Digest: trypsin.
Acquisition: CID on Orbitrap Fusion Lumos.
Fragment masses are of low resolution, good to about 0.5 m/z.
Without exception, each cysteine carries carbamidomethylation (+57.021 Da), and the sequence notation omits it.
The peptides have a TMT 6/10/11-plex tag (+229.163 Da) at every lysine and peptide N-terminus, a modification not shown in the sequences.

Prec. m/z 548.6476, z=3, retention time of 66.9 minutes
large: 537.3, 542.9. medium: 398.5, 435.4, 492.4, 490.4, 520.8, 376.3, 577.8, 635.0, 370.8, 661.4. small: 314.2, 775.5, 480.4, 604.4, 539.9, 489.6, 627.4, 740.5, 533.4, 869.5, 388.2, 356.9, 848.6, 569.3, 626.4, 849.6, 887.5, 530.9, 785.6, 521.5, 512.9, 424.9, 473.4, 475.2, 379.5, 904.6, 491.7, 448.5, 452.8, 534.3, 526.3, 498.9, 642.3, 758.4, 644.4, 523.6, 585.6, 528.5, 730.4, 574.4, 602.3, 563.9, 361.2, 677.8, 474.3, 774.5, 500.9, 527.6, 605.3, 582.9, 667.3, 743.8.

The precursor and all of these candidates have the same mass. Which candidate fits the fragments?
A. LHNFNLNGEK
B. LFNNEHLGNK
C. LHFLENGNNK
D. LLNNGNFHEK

Which one? C, LHFLENGNNK.

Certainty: secure, 99%
Fragment matches: b3++ 314.2 | b4++ 370.8 | y1 376.3 | b5++ 435.4 | y6++ 452.8 | b2 480.4 | y2 490.4 | b6++ 492.4 | b7++ 520.8 | precursor-H2O+++ 542.9 | b8++ 577.8 | y8++ 582.9 | y3 604.4 | y3 iso1 605.3 | b3 627.4 | b9++ 635.0 | y4-NH3 644.4 | y4 661.4 | b4 740.5 | y5 775.5 | b5 869.5 | y6 904.6